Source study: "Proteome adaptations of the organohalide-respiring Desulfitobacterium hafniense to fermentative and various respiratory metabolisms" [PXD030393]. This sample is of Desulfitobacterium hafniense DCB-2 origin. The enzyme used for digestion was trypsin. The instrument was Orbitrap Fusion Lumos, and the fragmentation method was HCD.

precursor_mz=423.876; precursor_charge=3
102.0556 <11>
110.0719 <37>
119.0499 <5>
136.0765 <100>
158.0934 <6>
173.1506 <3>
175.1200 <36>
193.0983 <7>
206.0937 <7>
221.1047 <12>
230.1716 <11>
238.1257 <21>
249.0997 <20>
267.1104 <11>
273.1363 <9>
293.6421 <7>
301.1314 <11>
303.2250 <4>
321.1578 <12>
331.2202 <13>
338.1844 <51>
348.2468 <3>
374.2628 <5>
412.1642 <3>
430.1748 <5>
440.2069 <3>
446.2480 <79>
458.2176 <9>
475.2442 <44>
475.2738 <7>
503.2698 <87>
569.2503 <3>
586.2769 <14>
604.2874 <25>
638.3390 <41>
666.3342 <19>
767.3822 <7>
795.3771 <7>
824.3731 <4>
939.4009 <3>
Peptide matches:
* [TMT6plex]-TDGYEHYR - 0.99
PTMs: a TMT 6/10/11-plex tag on the N-terminus | Theoretical neutral mass: 1268.5989 Da | Share of listed intensity explained: 94% | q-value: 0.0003 | Source protein: Sigma54 specific transcriptional regulator, Fis family (Dhaf_1014, B8FYI7) | Residues: 135-142 | Organism: Desulfitobacterium hafniense | Order not shown by the fragments: none
Fragment annotation:
102.0556 <11> = Imm-E
110.0719 <37> = Imm-H
119.0499 <5> = n/a
136.0765 <100> = Imm-Y
158.0934 <6> = y1-NH3
173.1506 <3> = n/a
175.1200 <36> = y1
193.0983 <7> = n/a
206.0937 <7> = n/a
221.1047 <12> = n/a
230.1716 <11> = cleaved tag
238.1257 <21> = y3^2
249.0997 <20> = internal-EH-H2O
267.1104 <11> = internal-EH
273.1363 <9> = internal-HY-CO
293.6421 <7> = y4-H2O^2
301.1314 <11> = internal-HY
303.2250 <4> = a1
321.1578 <12> = y2-NH3
331.2202 <13> = b1
338.1844 <51> = y2
348.2468 <3> = n/a
374.2628 <5> = n/a
412.1642 <3> = internal-YEH-H2O
430.1748 <5> = internal-YEH
440.2069 <3> = n/a
446.2480 <79> = b2
458.2176 <9> = y3-NH3
475.2442 <44> = y3
475.2738 <7> = a3
503.2698 <87> = b3
569.2503 <3> = n/a
586.2769 <14> = y4-H2O
604.2874 <25> = y4
638.3390 <41> = a4
666.3342 <19> = b4
767.3822 <7> = a5
795.3771 <7> = b5
824.3731 <4> = y6
939.4009 <3> = y7